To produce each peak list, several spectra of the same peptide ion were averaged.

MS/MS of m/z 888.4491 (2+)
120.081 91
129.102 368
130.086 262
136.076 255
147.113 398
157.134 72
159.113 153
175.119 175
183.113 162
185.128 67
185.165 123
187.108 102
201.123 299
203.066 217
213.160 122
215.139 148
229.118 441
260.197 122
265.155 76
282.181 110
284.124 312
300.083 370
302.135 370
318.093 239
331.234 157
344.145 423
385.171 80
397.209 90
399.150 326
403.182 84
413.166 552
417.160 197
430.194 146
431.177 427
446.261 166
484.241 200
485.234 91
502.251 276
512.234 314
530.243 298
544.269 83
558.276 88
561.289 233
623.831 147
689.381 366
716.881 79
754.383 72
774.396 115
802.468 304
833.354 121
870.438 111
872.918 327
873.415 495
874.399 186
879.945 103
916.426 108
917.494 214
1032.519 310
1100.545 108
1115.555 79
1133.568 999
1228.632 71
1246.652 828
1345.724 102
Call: LDDSVITDDIKDDAIK (0.99)
Modified residues: none
Calculated mass: 1774.8836 Da
Matched intensity: 76%
Annotation:
y(10): 1133.568
y(11): 1246.652
b(4)-H2O: 413.166
b(2): 229.118
b(4): 431.177
b(3): 344.145
y(1): 147.113
int DDS-H2O: 300.083
int DSV: 302.135
y(1)-H2O: 129.102
y(6): 689.381
b(5)-H2O: 512.234
int DSV-H2O: 284.124
y(9): 1032.519
y(7): 802.468
a(2): 201.123
b(5): 530.243
a(5): 502.251
y(1)-NH3: 130.086
int DDS: 318.093
y(5): 561.289
int DS: 203.066
y(8): 917.494
int DDSV: 417.160
y(4): 446.261
y(3): 331.234
int SV-CO: 159.113
int IT: 215.139
y(11)++: 623.831
int KDDA: 430.194
int VI-CO: 185.165
int VI: 213.160
y(2): 260.197
y(14)++: 774.396
y(12): 1345.724
int SV: 187.108
a(4): 403.182
y(13)++: 716.881
y(10)-H2O: 1115.555
int AI-CO: 157.134
y(11)-H2O: 1228.632
int AI: 185.128

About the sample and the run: Sampled organism(s): Escherichia coli. Peptides were fragmented with HCD.